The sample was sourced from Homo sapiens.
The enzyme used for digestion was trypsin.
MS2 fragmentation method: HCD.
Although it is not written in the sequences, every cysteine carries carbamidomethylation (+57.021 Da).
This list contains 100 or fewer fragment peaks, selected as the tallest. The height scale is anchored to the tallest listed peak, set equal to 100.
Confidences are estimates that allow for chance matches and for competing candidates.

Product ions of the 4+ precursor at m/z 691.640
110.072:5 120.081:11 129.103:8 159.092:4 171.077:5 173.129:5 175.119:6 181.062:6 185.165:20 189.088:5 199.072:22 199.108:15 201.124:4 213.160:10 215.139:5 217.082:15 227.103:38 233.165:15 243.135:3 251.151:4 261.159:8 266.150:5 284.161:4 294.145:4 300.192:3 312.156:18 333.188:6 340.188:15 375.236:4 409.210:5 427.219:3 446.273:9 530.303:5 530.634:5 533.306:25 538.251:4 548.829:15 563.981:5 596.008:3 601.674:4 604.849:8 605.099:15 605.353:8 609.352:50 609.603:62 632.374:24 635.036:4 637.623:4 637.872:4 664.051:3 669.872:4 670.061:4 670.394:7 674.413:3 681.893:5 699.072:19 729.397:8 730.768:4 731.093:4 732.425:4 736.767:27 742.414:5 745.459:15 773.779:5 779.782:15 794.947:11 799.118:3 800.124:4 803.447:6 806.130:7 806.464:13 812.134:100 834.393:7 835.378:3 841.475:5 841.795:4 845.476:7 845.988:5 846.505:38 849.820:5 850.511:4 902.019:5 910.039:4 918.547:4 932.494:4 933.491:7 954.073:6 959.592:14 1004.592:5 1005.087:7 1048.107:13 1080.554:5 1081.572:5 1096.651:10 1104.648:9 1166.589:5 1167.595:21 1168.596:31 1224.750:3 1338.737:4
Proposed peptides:
#1 ESLPELSTAQQNKLKHLTIVSLASR	99%
PTMs: none
Elemental formula: C120H207N35O39
Theoretical neutral mass: 2762.5290 Da
Matched intensity: 67%
Protein: COP9 signalosome complex subunit 7b (COPS7B, Q9H9Q2)
Residues: 83-107
Taxon: Homo sapiens
Neutral mass: 2762.531 Da
Order taken from the database: E1-S2, Q10-L14, A23-S24
Marked peaks:
m/z 110.072: H immonium
m/z 173.129: int. SL-CO
m/z 175.119: y1
m/z 185.165: int. IV-CO
m/z 189.088: a2
m/z 199.072: b2-H2O
m/z 199.108: int. PE-CO
m/z 201.124: int. SL
m/z 213.160: int. IV
m/z 215.139: int. LT
m/z 217.082: b2
m/z 227.103: int. PE
m/z 243.135: int. EL
m/z 251.151: int. HL
m/z 300.192: int. IVS
m/z 312.156: b3-H2O
m/z 333.188: y3
m/z 340.188: int. LPE
m/z 409.210: b4-H2O
m/z 427.219: b4
m/z 446.273: y4
m/z 533.306: y5
m/z 538.251: b5-H2O
m/z 548.829: y10^2+
m/z 609.352: y22^4+
m/z 609.603: y22^4+ isotope
m/z 632.374: y6
m/z 637.623: y23^4+
m/z 637.872: y23^4+ isotope
m/z 670.061: y18^3+
m/z 670.394: y18^3+ isotope
m/z 699.072: y19^3+
m/z 736.767: y20^3+
m/z 745.459: y7
m/z 779.782: y21^3+
m/z 812.134: y22^3+
m/z 846.505: y8
m/z 849.820: y23^3+
m/z 910.039: y16-NH3^2+
m/z 918.547: y16^2+
m/z 954.073: y17^2+
m/z 959.592: y9
m/z 1004.592: y18^2+
m/z 1005.087: y18^2+ isotope
m/z 1048.107: y19^2+
m/z 1096.651: y10
m/z 1104.648: y20^2+
m/z 1224.750: y11